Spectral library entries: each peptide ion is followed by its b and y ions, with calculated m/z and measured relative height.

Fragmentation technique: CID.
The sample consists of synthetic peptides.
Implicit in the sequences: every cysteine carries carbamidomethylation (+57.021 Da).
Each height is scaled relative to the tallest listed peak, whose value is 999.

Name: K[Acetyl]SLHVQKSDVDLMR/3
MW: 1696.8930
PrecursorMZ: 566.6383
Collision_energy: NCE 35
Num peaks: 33
175.1190 90 y1
258.1448 160 b2
306.1594 80 y2
317.1731 40 y5++
368.2110 50 b6++
371.2289 200 b3
418.2025 40 y7++
419.2435 539 y3
432.2585 370 b7++
475.7745 629 b8++
482.2500 430 y8++
508.2878 330 b4
533.2880 919 b9++
534.2704 959 y4
546.2793 380 y9++
582.8222 300 b10++
595.8135 400 y10++
607.3562 500 b5
633.3389 839 y5
640.3357 420 b11++
664.3430 500 y11++
696.8777 70 b12++
720.8850 719 y12++
735.4148 929 b6
748.3658 709 y6
762.3979 200 b13++
764.4011 500 y13++
835.3978 999 y7
863.5098 290 b7
950.5418 20 b8
963.4928 150 y8
1091.5514 40 y9
1190.6198 50 y10

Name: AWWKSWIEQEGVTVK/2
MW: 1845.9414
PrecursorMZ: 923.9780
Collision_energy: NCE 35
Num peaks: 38
347.2289 70 y3
380.7136 20 y7++
444.2030 70 b3
445.2349 20 y8++
446.2973 30 y4
479.7503 30 b7++
501.7769 80 y9++
503.3188 140 y5
544.2716 20 b8++
572.2980 60 b4
608.3009 30 b9++
632.3614 110 y6
638.3326 20 y11++
659.3300 130 b5
672.8222 20 b10++
701.3329 60 b11++
702.3801 180 y12++
750.8671 30 b12++
760.4199 160 y7
795.4197 500 y13++
801.3910 40 b13++
845.4093 130 b6
850.9252 70 b14++
888.4594 110 y14++
889.4625 370 y8
958.4934 140 b7
1002.5466 390 y9
1087.5360 90 b8
1188.6259 440 y10
1215.5946 60 b9
1275.6580 999 y11
1344.6372 110 b10
1401.6586 20 b11
1403.7529 170 y12
1500.7271 160 b12
1589.8323 40 y13
1601.7747 50 b13
1700.8431 40 b14

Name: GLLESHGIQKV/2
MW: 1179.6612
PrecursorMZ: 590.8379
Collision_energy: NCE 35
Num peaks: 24
171.1128 20 b2
246.1812 240 y2
284.1969 100 b3
341.2057 30 y6++
374.2398 90 y3
384.7218 110 y7++
413.2395 50 b4
449.2431 100 y8++
468.2509 20 b9++
487.3239 80 y4
500.2715 30 b5
505.7851 759 y9++
532.2984 230 b10++
544.3453 350 y5
562.3271 80 y10++
637.3304 210 b6
681.4042 240 y6
694.3519 100 b7
768.4363 500 y7
807.4359 589 b8
897.4789 320 y8
935.4945 999 b9
1010.5629 140 y9
1063.5895 40 b10

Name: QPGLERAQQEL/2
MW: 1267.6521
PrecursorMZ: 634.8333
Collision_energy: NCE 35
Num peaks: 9
261.1445 400 y2
389.2031 999 y3
517.2617 200 y4
522.2776 200 y9++
569.2860 400 b10++
570.8040 400 y10++
588.2988 200 y5
744.3999 799 y6
873.4424 400 y7

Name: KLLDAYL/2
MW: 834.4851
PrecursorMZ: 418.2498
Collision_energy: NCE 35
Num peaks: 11
132.1019 180 y1
242.1863 20 b2
295.1652 130 y2
352.7025 50 b6++
355.2704 120 b3
366.2024 30 y3
470.2973 40 b4
481.2293 90 y4
541.3344 180 b5
594.3134 30 y5
704.3978 999 b6

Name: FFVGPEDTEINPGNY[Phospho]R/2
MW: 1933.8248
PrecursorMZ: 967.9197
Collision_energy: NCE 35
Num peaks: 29
295.1441 20 b2
394.2125 20 b3
418.1486 40 y2
451.2340 10 b4
532.1915 20 y3
589.2130 250 y4
629.7586 10 y10++
677.3293 30 b6
686.2657 999 y5
742.8063 130 y12++
771.3170 509 y13++
792.3563 50 b7
800.3087 340 y6
820.8513 519 y14++
893.4039 60 b8
894.3854 50 y15++
913.3928 130 y7
1022.4465 70 b9
1042.4353 70 y8
1135.5306 230 b10
1143.4830 110 y9
1249.5735 300 b11
1258.5100 60 y10
1346.6263 10 b12
1387.5526 10 y11
1484.6053 80 y12
1517.6907 20 b14
1541.6268 110 y13
1640.6952 20 y14

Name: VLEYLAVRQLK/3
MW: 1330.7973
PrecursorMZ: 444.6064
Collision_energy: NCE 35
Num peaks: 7
213.1598 319 b2
342.2024 42 b3
357.7347 42 y6++
414.2767 42 y7++
495.8084 361 y8++
560.3297 999 y9++
616.8717 595 y10++

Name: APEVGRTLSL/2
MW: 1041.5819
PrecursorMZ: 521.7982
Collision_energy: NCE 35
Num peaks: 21
169.0972 80 b2
219.1339 200 y2
298.1397 200 b3
332.2180 20 y3
356.1928 10 b7++
373.2320 10 y7++
397.2082 180 b4
412.7349 130 b8++
433.2657 40 y4
437.7533 30 y8++
454.2296 30 b5
456.2509 370 b9++
486.2797 999 y9++
589.3668 40 y5
610.3307 50 b6
646.3882 589 y6
711.3784 30 b7
745.4567 340 y7
824.4625 330 b8
874.4993 280 y8
911.4945 60 b9

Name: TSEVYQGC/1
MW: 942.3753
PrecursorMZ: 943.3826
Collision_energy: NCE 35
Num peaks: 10
318.1296 30 b3
364.1285 330 y3
417.1980 130 b4
527.1918 709 y4
580.2613 280 b5
626.2603 250 y5
708.3199 999 b6
755.3029 220 y6
765.3414 659 b7
842.3349 20 y7

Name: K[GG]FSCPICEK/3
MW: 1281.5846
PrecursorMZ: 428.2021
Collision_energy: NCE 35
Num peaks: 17
147.1128 10 y1
239.1264 60 b3++
276.1554 20 y2
319.1418 420 b4++
323.6651 999 y5++
367.6682 110 b5++
390.2136 120 b2
403.6804 120 y6++
436.1860 370 y3
447.1964 70 y7++
477.2456 50 b3
504.2255 70 b7++
520.7306 20 y8++
549.2701 80 y4
568.7468 50 b8++
637.2762 350 b4
646.3229 649 y5